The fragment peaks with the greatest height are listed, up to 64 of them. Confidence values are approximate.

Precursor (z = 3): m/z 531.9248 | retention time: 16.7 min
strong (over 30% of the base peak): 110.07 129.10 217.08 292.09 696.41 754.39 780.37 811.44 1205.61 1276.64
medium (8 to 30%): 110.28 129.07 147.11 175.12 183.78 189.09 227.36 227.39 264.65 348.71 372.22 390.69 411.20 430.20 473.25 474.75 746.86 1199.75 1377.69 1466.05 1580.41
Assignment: TDTAADAHDPARPGAK
Conf.: 99%
Next best: nothing close
Elemental formula: C65H104N22O25
Monoisotopic mass: 1592.7543 Da
Share of listed intensity explained: 62%
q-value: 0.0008
Source protein: Alpha-2-macroglobulin (A2M, Q7SIH1)
Location: 948-963
Neutral mass: 1592.753 Da
Specificity: one end was not made by the enzyme
Order not fixed by the main ion series: A5-A7, P10-R12, P13-A15
Identified fragments: y1 at 147.11; y4 at 372.22; y7 at 696.41; y7^2+ at 348.71; y8 at 811.44; y9^2+ at 474.75; y12 at 1205.61; y13 at 1276.64; y14 at 1377.69; y15^2+ at 746.86; b2 at 217.08; y1-H2O at 129.10; a2 at 189.09; internal-GA at 129.07; immonium H at 110.07

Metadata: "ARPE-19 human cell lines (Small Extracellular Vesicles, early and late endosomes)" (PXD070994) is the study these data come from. The sample is from Homo sapiens. Sample details: strain: ARPE-19; material: small extracellular vesicles. The digest was prepared with trypsin. Data were collected on Q Exactive HF.